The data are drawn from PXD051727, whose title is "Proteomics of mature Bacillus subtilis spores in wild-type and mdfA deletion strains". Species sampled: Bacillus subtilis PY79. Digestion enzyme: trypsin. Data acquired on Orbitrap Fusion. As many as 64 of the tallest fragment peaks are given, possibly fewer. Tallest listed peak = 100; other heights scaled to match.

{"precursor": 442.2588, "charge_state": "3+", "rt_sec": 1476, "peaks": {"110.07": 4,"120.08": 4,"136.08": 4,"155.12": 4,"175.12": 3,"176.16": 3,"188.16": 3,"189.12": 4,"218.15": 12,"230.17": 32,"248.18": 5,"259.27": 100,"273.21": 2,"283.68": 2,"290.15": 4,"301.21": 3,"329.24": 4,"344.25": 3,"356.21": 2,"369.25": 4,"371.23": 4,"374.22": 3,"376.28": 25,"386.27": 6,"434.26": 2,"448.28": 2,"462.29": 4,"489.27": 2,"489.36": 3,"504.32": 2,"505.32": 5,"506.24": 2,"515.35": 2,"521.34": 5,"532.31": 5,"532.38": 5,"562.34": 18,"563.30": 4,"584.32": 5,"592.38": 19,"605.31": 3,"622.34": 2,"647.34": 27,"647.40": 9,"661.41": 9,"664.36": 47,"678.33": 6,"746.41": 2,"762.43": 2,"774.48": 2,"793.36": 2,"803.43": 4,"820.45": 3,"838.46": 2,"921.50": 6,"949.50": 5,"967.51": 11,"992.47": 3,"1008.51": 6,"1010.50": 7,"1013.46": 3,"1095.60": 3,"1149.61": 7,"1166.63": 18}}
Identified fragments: {"376.28": "y1 +K(+229.16)", "505.32": "y2 +E", "562.34": "y3 +G", "661.41": "y4 +V", "386.27": "b1 +(+229.16)-R", "664.36": "b3 +YD", "820.45": "b5 +VG", "949.50": "b6 +E", "532.31": "b2-NH3", "647.34": "b3-NH3", "746.41": "b4-NH3", "803.43": "b5-NH3", "521.34": "a2", "921.50": "a6", "136.08": "imm. Y", "230.17": "cleaved tag"}
Possible identities:
  (+229.16)-RYDVGEK(+229.16), high
Precursor error: -0.5 ppm
Explained intensity: 39%
Bond coverage: 5 of 6
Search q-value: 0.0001
Residues whose order the peaks leave open: Y2-D3